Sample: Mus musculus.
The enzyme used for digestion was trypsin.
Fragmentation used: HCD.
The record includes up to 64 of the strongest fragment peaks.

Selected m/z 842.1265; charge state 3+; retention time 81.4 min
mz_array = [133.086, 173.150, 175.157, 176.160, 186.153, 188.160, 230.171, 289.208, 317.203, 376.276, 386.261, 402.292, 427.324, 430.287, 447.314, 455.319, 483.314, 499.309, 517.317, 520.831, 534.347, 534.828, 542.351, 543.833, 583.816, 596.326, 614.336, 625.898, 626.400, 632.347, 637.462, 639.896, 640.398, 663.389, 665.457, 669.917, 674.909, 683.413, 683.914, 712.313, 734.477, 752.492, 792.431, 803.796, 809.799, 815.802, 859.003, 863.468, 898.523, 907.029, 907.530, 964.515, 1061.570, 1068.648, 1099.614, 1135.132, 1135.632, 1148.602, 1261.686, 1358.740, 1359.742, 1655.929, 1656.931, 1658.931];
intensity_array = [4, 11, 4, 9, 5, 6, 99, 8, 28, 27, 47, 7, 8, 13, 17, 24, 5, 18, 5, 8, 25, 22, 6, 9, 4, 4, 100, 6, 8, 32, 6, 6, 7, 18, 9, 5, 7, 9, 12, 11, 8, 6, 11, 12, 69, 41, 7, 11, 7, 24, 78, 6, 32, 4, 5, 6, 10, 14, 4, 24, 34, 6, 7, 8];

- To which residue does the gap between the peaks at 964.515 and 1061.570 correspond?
  The residue mass of proline (P) is 97.053, which matches the gap of 97.055.

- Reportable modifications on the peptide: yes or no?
  The answer is yes: a TMT 6/10/11-plex tag on the N-terminus, phosphorylation on S3, a TMT 6/10/11-plex tag on K6 and a TMT 6/10/11-plex tag on K17.

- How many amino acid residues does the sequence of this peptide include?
  17 residues long.

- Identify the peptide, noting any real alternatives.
  [TMT6plex]-SLS[Phospho]DPK[TMT6plex]PLSPTAEESAK[TMT6plex], probability 99%

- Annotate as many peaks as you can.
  {"614.336": "b4-H3PO4", "230.171": "intact tag", "1359.742": "b8-NH3", "632.347": "b7^2+", "1061.570": "y8", "317.203": "b1", "376.276": "y1", "534.347": "y3", "1358.740": "y11", "907.029": "y13^2+", "455.319": "internal PK[TMT6plex]", "534.828": "b6-H3PO4^2+", "499.309": "b3-H3PO4", "663.389": "y4", "447.314": "y2", "1148.602": "y9", "430.287": "b2", "683.914": "b9-H3PO4^2+ iso1", "792.431": "y5", "863.468": "y6", "712.313": "b4", "683.413": "b9-H3PO4^2+", "665.457": "internal PK[TMT6plex]PL", "289.208": "a1", "427.324": "internal PK[TMT6plex]-CO", "402.292": "a2", "640.398": "b8-H3PO4^2+ iso1", "898.523": "y13-NH3^2+", "639.896": "b8-H3PO4^2+", "964.515": "y7", "752.492": "internal PK[TMT6plex]PLS", "517.317": "y3-NH3", "583.816": "b6^2+", "1068.648": "b6-H3PO4", "1261.686": "y10"}

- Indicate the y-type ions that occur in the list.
  y1, y2, y3, y4, y5, y6, y7, y8, y9, y10, y11 and y13.

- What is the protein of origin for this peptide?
  Protein bassoon (Bsn, O88737), residues 2858 to 2874.

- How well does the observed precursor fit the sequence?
  theoretical_mz=842.1220; error=+5.3 ppm.